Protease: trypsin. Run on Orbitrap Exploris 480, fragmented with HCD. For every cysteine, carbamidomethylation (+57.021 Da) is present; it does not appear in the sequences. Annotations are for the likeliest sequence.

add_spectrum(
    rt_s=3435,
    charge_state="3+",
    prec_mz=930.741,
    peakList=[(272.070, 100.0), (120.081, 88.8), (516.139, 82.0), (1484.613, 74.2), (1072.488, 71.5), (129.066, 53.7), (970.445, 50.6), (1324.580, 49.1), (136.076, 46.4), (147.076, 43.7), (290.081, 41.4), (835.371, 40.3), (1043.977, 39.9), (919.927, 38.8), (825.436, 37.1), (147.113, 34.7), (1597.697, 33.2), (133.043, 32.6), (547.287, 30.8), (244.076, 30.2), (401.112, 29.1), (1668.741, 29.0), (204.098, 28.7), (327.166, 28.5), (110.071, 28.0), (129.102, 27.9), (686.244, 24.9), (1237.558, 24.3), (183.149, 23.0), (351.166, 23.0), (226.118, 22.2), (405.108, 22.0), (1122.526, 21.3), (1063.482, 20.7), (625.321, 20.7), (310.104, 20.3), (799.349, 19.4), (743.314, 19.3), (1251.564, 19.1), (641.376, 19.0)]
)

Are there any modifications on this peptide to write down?
None.

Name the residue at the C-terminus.
K, lysine.

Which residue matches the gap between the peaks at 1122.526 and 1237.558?
The gap amounts to 115.032; the matching residue is aspartate (D) at residue mass 115.027.

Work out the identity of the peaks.
- y(1), 147.113
- y(5), 625.321
- y(7), 825.436
- y(9), 1122.526
- y(10), 1237.558
- y(11), 1324.580
- y(12), 1484.613
- y(13), 1597.697
- y(13)++, 799.349
- y(14), 1668.741
- y(16)++, 919.927
- y(17)++, 970.445
- y(18)++, 1043.977
- y(19)++, 1072.488
- b(2), 290.081
- y(1)-H2O, 129.102
- y(19)-H2O++, 1063.482
- b(2)-H2O, 272.070
- b(3)-H2O, 401.112
- b(4)-H2O, 516.139
- b(6)-H2O, 686.244
- internal-CED, 405.108
- imm. H, 110.071
- imm. F, 120.081
- imm. C(cam), 133.043
- imm. Y, 136.076

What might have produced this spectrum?
ECEDLGFTGLALCSDCHSLSEYVK
Match confidence: 0.99

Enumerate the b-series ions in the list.
b2.